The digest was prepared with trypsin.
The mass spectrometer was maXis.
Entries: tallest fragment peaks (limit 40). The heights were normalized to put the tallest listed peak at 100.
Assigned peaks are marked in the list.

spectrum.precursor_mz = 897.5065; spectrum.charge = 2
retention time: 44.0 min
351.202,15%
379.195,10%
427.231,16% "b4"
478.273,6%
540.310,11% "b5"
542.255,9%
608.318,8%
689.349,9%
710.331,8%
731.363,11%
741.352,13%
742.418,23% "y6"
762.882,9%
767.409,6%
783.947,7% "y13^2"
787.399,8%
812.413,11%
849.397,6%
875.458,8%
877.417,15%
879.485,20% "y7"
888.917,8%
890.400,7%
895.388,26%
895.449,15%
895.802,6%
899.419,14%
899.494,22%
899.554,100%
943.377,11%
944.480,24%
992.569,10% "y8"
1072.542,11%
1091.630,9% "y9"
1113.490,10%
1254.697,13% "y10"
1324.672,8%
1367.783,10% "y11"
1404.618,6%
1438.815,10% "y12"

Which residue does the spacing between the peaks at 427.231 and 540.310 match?
The observed gap, 113.079, agrees with the residue mass of leucine or isoleucine (L/I), 113.084.

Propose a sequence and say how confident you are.
NLQAIYVLHPTFHLK (0.99)

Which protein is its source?
Appr-1-p processing enzyme family protein (At1g69340, Q94JV1), residues 480 to 494 (other genes whose proteins hold it: 2).

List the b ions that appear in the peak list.
b4 and b5.